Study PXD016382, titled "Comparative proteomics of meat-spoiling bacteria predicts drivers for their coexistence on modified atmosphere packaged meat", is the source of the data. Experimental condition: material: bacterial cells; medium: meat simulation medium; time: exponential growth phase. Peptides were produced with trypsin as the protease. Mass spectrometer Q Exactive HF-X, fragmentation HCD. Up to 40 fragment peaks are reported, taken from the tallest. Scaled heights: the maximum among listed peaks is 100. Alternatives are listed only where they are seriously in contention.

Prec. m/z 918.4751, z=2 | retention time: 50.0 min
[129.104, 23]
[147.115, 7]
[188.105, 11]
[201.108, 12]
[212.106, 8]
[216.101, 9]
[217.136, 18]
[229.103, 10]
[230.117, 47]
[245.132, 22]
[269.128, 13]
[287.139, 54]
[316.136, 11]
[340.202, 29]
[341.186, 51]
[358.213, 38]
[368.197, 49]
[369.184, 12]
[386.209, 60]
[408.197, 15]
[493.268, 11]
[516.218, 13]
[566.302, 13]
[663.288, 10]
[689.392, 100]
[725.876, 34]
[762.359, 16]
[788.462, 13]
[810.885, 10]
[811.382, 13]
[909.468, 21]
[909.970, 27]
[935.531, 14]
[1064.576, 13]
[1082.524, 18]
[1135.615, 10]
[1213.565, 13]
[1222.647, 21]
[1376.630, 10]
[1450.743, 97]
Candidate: QTGVPMSAEFVPVSTASK
Assignment confidence: 99%
Other candidates: none
Mass error: +12.1 ppm; Observed mass: 1834.936 Da; Order not fixed by the main ion series: Q1-T2, P5-M6, P12-V13, S14-S17
Fragment assignments: y7 = 689.392; y14 = 1450.743; b4 = 386.209; b3 = 287.139; b4-H2O = 368.197; b2 = 230.117; a4 = 358.213; y14++ = 725.876; parent-NH3++ = 909.970; y1-H2O = 129.104; y12 = 1222.647; parent-H2O++ = 909.468; y9 = 935.531; y8 = 788.462; int PMSAE = 516.218; y10 = 1064.576; b3-H2O = 269.128; b4-NH3 = 369.184; int PM-CO = 201.108; y5 = 493.268; int PMS = 316.136; y11 = 1135.615; int PMSAEF = 663.288; int PM = 229.103; b2-H2O = 212.106; y1 = 147.115